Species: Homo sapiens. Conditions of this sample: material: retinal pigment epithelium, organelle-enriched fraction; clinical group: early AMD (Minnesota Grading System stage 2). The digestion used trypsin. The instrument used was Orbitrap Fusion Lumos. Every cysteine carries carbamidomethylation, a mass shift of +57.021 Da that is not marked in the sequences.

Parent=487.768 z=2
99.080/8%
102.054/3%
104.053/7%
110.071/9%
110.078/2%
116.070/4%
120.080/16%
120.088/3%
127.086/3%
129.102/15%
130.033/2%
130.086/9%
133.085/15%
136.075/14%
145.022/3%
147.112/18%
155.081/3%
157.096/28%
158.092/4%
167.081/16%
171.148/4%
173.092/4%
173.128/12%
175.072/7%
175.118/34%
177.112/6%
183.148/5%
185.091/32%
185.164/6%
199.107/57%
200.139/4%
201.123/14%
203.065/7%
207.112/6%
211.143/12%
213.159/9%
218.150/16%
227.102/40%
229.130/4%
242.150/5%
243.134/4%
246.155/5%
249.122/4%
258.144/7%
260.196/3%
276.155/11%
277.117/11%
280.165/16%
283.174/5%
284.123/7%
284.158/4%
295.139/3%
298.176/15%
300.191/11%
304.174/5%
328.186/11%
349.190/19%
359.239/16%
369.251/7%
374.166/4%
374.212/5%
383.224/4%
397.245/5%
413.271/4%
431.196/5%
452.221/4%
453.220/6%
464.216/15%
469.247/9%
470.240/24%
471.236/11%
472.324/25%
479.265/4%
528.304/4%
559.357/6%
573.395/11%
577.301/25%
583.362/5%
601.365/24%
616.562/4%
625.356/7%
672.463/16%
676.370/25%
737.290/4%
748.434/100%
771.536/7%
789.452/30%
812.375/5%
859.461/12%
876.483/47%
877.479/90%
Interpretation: PEFELLAR
Assignment confidence: 99%
Formula: C45H71N11O13
Backbone bonds with an ion: 7 of 7
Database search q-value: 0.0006
From protein: DnaJ homolog subfamily C member 10 (DNAJC10, Q8IXB1)
Residues: 708-715
Organism: Homo sapiens
Measured neutral mass: 973.521 Da
Residues whose order the peaks leave open: none
Ion assignments: 102.054: imm E; 120.080: imm F; 158.092: y1-NH3; 175.118: y1; 199.107: a2; 227.102: b2; 229.130: y2-NH3; 246.155: y2; 359.239: y3; 374.166: b3; 472.324: y4; 601.365: y5; 748.434: y6; 859.461: y7-H2O; 877.479: y7